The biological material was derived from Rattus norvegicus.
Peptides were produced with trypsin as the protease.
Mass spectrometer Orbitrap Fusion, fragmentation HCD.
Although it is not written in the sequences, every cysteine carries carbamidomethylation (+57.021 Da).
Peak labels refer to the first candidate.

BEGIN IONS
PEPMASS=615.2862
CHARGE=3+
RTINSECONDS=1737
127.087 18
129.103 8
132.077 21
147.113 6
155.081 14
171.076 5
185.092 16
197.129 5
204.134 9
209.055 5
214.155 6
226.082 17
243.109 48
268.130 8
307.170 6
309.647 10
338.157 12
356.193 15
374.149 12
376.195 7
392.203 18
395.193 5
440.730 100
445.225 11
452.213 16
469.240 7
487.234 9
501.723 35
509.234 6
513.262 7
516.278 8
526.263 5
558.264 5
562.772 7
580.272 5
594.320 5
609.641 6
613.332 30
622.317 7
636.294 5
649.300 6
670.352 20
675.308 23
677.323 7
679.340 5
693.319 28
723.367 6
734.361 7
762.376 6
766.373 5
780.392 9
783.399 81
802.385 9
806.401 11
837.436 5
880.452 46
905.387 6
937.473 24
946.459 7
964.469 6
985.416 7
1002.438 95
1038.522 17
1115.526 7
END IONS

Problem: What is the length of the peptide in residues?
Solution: Number of residues: 15.

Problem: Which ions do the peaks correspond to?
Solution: y3 (376.20) | y7 (905.39) | y8 (1002.44) | y8^2 (501.72) | y9 (1115.53) | y9^2 (558.26) | b2 (243.11) | b3 (374.15) | b4 (487.23) | y8-NH3 (985.42) | b2-NH3 (226.08) | internal LNQ (356.19)

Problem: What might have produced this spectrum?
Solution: NQMLNQIPNDYHSNR (firm, 99%)